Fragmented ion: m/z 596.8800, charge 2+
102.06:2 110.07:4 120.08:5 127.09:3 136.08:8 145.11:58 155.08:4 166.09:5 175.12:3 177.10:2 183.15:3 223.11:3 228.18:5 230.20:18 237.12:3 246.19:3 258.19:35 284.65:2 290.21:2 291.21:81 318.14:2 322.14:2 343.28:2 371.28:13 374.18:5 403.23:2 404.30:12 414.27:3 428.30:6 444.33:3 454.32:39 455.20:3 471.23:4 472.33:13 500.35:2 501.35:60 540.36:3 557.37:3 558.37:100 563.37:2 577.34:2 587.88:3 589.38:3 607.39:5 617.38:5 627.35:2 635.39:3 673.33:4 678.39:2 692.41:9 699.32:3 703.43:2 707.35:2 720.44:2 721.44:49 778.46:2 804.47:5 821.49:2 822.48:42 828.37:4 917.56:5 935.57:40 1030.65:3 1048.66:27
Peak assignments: 291.21 -> y_1, 404.30 -> y_2, 501.35 -> y_3, 558.37 -> y_4, 721.44 -> y_5, 822.48 -> y_6, 935.57 -> y_7, 258.19 -> b_1, 371.28 -> b_2, 472.33 -> b_3, 635.39 -> b_4, 692.41 -> b_5, 540.36 -> y_4-H2O, 804.47 -> y_6-H2O, 403.23 -> y_6-NH3++, 917.56 -> y_7-H2O, 454.32 -> b_3-H2O, 617.38 -> b_4-H2O, 230.20 -> a_1, 343.28 -> a_2, 444.33 -> a_3, 607.39 -> a_4, 587.88 -> parent-H2O++, 127.09 -> internal GP-CO, 155.08 -> internal GP, 318.14 -> internal YGP, 322.14 -> internal TYG, 136.08 -> Y immonium, 145.11 -> intact tag
Proposed peptides:
1. [iTRAQ4plex]-ILTYGPLK[iTRAQ4plex] (99%)
Mods: an iTRAQ 4-plex tag on the N-terminus and an iTRAQ 4-plex tag on K8
Theoretical neutral mass: 1191.7471 Da
Bond coverage: 7 of 7
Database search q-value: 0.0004
From protein: EF-hand domain-containing protein 1 (Efhc1, Q9D9T8)
Residues: 71-78
Protein's organism: Mus musculus
Observed mass: 1191.745 Da
Cleavage: one end was not made by the enzyme
Order taken from the database: none

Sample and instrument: Sample species: Mus musculus. Recorded for this sample: material: sperm; itraq mix: Cmtm4 knockout and wild type. Proteins were subjected to digestion with trypsin. Spectra from Q Exactive.